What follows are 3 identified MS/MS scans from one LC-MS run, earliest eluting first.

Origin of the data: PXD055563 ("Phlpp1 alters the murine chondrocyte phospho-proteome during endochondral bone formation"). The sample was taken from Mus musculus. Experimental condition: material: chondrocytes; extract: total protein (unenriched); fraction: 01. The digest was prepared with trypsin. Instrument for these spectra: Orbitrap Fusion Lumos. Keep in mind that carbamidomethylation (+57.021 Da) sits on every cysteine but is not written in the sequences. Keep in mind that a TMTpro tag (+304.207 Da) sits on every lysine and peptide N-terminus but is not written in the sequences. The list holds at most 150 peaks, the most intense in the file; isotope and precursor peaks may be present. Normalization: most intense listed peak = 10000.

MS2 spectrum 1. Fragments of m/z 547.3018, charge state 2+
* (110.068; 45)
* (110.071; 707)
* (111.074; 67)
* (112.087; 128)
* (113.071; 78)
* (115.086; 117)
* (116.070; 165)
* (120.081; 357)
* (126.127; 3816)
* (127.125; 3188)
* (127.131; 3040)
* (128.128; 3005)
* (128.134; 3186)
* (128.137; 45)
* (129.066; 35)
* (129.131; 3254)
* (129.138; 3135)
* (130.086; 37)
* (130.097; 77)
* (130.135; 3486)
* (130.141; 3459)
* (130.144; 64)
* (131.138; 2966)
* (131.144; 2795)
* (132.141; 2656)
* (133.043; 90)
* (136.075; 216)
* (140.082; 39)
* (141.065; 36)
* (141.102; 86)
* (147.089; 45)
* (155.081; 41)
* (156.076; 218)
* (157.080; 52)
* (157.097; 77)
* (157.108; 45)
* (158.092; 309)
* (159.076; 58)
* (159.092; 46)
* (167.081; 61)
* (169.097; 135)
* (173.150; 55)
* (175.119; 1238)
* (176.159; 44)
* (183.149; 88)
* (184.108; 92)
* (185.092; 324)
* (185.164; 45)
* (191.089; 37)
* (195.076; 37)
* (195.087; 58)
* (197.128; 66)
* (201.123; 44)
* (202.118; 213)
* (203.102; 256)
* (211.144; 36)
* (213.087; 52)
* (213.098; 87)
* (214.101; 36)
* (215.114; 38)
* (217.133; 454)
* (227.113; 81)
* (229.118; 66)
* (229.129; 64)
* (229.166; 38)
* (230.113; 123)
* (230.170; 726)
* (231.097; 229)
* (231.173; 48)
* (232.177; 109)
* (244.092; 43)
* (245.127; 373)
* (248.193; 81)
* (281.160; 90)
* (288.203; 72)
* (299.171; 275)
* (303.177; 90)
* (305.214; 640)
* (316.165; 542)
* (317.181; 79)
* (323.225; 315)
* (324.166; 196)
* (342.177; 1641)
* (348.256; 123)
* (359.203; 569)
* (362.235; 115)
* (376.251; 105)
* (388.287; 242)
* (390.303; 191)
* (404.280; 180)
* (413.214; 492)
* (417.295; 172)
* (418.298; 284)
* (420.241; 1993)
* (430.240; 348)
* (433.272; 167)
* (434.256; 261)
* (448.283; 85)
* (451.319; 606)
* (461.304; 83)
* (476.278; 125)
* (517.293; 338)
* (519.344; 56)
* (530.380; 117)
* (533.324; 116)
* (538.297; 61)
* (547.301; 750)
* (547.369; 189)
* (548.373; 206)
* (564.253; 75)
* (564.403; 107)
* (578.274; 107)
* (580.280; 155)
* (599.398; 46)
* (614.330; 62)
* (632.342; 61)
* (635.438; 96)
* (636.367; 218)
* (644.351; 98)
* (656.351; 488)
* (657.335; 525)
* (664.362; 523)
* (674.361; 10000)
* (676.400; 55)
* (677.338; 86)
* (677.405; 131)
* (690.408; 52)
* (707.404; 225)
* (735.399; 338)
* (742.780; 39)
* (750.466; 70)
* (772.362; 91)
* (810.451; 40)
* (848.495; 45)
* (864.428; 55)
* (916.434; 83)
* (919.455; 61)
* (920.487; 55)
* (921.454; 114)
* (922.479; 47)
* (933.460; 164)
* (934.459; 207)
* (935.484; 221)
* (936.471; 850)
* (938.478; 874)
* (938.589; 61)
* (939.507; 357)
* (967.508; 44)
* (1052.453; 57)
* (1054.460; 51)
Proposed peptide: DPFAPSR - 0.90
Chemical formula: C43[13C]7H77N11[15N]2O14; Protein match: N-terminal kinase-like protein (Scyl1, Q9EQC5); Residues whose order the peaks leave open: P5-S6
Peaks accounted for: 175.12 (y1) | 359.20 (y3) | 430.24 (y4) | 674.36 (y6) | 420.24 (b1) | 517.29 (b2) | 664.36 (b3) | 735.40 (b4) | 157.11 (y1-H2O) | 158.09 (y1-NH3) | 245.13 (y2-NH3) | 342.18 (y3-NH3) | 413.21 (y4-NH3) | 656.35 (y6-H2O) | 657.34 (y6-NH3) | 636.37 (a3) | 707.40 (a4) | 538.30 (p-H2O++) | 547.30 (p++) | 141.10 (AP-CO internal) | 157.10 (PS-CO internal) | 167.08 (PS-H2O internal) | 169.10 (AP internal) | 185.09 (PS internal) | 316.17 (PFA internal) | 112.09 (immonium R-NH3) | 120.08 (immonium F) | 305.21 (cleaved tag) | 126.13 (reporter) | 127.13 (reporter) | 127.13 (reporter) | 128.13 (reporter) | 128.13 (reporter) | 128.14 (reporter) | 129.13 (reporter) | 129.14 (reporter) | 130.14 (reporter) | 130.14 (reporter) | 130.14 (reporter) | 131.14 (reporter) | 131.14 (reporter) | 132.14 (reporter)

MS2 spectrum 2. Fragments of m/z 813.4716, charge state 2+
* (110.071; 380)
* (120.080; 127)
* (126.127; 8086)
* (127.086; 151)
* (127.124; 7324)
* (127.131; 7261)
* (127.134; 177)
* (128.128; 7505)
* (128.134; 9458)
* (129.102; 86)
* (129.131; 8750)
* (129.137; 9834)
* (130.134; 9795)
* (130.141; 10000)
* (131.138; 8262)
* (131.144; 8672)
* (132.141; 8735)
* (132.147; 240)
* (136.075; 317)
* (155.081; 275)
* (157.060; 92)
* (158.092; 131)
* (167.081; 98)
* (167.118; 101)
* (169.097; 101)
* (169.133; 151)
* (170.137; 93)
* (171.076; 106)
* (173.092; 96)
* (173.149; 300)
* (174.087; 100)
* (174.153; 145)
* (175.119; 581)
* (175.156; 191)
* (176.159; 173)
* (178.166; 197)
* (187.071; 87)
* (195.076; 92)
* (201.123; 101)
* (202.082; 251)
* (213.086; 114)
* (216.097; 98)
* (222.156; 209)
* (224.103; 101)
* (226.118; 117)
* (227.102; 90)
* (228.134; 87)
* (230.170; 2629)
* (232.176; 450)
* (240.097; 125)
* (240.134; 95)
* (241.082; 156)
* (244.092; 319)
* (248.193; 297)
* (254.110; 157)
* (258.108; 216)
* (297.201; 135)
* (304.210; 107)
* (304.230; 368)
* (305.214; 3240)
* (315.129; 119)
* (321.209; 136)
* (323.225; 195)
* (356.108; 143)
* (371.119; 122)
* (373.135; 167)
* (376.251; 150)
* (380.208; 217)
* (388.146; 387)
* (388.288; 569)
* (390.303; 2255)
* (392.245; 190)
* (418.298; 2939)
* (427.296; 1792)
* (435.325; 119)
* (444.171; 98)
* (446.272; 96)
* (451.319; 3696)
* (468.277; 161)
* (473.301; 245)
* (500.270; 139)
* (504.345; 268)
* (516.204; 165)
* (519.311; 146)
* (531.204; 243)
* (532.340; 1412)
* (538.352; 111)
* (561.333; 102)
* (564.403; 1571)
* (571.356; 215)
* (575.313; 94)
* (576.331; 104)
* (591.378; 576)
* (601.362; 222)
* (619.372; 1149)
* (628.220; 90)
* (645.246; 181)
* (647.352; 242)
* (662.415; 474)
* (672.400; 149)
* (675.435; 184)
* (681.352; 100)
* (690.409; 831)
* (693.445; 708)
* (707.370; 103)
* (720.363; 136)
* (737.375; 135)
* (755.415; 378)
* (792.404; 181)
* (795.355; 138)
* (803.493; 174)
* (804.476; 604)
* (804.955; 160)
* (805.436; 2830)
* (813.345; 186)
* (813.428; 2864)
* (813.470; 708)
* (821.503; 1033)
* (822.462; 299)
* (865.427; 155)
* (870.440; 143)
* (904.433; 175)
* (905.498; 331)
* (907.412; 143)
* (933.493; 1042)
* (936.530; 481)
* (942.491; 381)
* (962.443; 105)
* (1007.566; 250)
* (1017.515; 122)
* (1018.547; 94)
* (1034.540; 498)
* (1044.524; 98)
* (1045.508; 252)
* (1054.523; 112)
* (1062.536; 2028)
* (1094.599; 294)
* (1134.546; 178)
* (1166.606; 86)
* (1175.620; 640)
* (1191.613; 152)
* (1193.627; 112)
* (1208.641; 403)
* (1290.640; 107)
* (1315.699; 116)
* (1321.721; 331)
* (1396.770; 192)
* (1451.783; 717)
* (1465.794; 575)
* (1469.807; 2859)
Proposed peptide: INSADQEIK - 0.99
Chemical formula: C58[13C]14H122N14[15N]4O23; Protein match: Inhibitor of nuclear factor kappa-B kinase-interacting protein (Ikbip, Q9DBZ1); Residues whose order the peaks leave open: none
Peaks accounted for: 451.32 (y1) | 564.40 (y2) | 693.45 (y3) | 821.50 (y4) | 936.53 (y5) | 1007.57 (y6) | 1094.60 (y7) | 1208.64 (y8) | 418.30 (b1) | 532.34 (b2) | 619.37 (b3) | 690.41 (b4) | 805.44 (b5) | 933.49 (b6) | 1062.54 (b7) | 1175.62 (b8) | 675.44 (y3-H2O) | 803.49 (y4-H2O) | 1191.61 (y8-NH3) | 601.36 (b3-H2O) | 672.40 (b4-H2O) | 1044.52 (b7-H2O) | 1045.51 (b7-NH3) | 390.30 (a1) | 504.35 (a2) | 591.38 (a3) | 662.42 (a4) | 905.50 (a6) | 1034.54 (a7) | 804.96 (p-NH3++) | 813.47 (p++) | 174.09 (NS-CO internal) | 187.07 (AD internal) | 202.08 (NS internal) | 216.10 (DQ-CO internal) | 240.10 (QE-H2O internal) | 244.09 (DQ internal) | 258.11 (QE internal) | 315.13 (ADQ internal) | 373.14 (DQE internal) | 388.15 (NSAD internal) | 444.17 (ADQE internal) | 305.21 (cleaved tag) | 126.13 (reporter) | 127.12 (reporter) | 127.13 (reporter) | 127.13 (reporter) | 128.13 (reporter) | 128.13 (reporter) | 129.13 (reporter) | 129.14 (reporter) | 130.13 (reporter) | 130.14 (reporter) | 131.14 (reporter) | 131.14 (reporter) | 132.14 (reporter) | 132.15 (reporter)

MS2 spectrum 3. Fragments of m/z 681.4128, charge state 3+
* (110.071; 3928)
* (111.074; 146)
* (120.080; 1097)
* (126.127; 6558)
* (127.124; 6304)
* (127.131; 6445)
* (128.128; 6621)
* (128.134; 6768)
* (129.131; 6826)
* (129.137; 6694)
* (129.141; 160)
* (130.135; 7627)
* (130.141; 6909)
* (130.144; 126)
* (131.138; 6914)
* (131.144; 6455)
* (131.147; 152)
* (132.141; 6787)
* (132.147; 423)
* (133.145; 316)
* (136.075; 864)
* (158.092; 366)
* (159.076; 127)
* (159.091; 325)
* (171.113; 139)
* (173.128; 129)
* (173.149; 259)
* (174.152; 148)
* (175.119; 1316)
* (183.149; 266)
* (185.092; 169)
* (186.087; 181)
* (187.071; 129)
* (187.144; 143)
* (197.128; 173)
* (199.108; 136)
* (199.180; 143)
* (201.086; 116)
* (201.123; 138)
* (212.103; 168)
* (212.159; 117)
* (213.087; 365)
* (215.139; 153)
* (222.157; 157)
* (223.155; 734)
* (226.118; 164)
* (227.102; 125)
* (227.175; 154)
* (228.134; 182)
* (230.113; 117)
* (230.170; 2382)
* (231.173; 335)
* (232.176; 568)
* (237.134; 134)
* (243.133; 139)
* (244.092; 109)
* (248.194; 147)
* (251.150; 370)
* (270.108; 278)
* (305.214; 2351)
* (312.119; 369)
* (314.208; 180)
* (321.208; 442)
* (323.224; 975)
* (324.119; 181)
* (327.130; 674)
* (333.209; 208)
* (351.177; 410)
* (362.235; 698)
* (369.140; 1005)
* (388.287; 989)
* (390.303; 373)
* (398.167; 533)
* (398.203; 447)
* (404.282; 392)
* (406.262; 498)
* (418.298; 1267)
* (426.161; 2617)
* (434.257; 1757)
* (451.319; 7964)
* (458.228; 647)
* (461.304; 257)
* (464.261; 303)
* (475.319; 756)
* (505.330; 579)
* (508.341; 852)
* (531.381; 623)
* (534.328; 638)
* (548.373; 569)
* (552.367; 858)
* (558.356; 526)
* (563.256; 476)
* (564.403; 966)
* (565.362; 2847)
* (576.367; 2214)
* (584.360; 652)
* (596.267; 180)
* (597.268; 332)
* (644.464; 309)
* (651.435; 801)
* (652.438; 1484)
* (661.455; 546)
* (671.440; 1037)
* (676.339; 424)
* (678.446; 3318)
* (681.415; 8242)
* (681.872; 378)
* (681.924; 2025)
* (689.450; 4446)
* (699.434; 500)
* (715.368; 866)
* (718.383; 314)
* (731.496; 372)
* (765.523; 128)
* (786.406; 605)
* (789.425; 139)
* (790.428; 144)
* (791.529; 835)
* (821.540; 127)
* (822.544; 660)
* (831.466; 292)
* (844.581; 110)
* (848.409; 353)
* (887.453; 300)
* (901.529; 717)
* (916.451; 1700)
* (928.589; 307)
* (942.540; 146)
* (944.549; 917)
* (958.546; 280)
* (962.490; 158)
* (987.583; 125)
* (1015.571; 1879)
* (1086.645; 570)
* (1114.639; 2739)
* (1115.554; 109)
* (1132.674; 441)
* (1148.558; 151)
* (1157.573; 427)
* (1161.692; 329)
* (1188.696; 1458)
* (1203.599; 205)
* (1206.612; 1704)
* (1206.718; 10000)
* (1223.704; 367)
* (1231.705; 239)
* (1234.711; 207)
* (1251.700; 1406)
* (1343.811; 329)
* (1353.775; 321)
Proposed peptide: GLTIPDGGVHIIGGK - 0.99
Chemical formula: C80[13C]14H158N20[15N]4O25; Residues whose order the peaks leave open: P5-D6
Peaks accounted for: 451.32 (y1) | 508.34 (y2) | 565.36 (y3) | 678.45 (y4) | 791.53 (y5) | 928.59 (y6) | 1353.78 (y11) | 362.24 (b1) | 475.32 (b2) | 576.37 (b3) | 689.45 (b4) | 901.53 (b6) | 958.55 (b7) | 1015.57 (b8) | 1114.64 (b9) | 1251.70 (b10) | 534.33 (y8-NH3++) | 558.36 (b3-H2O) | 671.44 (b4-H2O) | 548.37 (a3) | 661.46 (a4) | 987.58 (a8) | 1086.65 (a9) | 1223.70 (a10) | 681.42 (p+++) | 228.13 (IGG internal) | 270.11 (PDG internal) | 327.13 (PDGG internal) | 351.18 (GGVH internal) | 563.26 (PDGGVH internal) | 110.07 (immonium H) | 305.21 (cleaved tag) | 126.13 (reporter) | 127.12 (reporter) | 127.13 (reporter) | 128.13 (reporter) | 128.13 (reporter) | 129.13 (reporter) | 129.14 (reporter) | 129.14 (reporter) | 130.14 (reporter) | 130.14 (reporter) | 130.14 (reporter) | 131.14 (reporter) | 131.14 (reporter) | 131.15 (reporter) | 132.14 (reporter) | 132.15 (reporter) | 133.15 (reporter) | 111.07 (immonium H 13C)
Probably mixed in: GHTDAEIEAIFTK [z=3] - 552.37 (y2) | 699.43 (y3) | 715.37 (b4) | 786.41 (b5) | 1157.57 (b8)